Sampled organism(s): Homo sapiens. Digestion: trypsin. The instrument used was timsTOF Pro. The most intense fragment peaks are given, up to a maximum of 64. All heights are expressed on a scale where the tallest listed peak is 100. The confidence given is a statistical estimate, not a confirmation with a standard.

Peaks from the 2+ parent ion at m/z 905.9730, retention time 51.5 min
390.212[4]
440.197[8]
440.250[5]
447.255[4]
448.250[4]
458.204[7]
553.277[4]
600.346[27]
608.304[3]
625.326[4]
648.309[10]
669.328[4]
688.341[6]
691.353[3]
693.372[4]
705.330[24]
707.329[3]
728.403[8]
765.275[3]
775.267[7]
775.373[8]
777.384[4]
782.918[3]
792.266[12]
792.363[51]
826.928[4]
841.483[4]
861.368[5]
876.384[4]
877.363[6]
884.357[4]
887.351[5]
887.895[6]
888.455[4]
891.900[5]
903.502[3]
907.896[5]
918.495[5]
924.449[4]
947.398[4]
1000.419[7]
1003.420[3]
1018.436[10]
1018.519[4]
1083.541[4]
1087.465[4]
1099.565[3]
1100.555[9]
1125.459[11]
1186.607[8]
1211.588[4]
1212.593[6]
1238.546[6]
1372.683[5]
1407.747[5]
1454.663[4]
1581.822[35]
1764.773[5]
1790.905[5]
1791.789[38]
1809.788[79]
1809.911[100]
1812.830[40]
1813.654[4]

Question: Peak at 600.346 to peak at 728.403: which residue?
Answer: Difference 128.057, in line with glutamine (Q) (residue mass 128.059).

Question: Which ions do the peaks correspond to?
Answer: 390.21 is y_3, 440.25 is b_5, 600.35 is y_5, 608.30 is b_7-NH3, 625.33 is b_7, 728.40 is y_6, 826.93 is y_15^2, 841.48 is y_7, 1083.54 is b_11, 1099.57 is y_9, 1186.61 is y_10, 1211.59 is b_12, 1581.82 is y_14

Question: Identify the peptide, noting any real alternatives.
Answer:
- TGAPLGQSEELQPLSQR (prob. 0.99)

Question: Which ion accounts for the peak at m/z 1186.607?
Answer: Ion y_10 is the peak at m/z 1186.607: the last 10 residues (SEELQPLSQR), charge 1+.

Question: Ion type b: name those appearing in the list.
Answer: b5, b7, b11 and b12.

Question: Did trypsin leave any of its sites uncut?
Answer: Zero missed sites.

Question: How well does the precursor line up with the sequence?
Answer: Theoretical m/z = 905.9683, thus error = +5.2 ppm.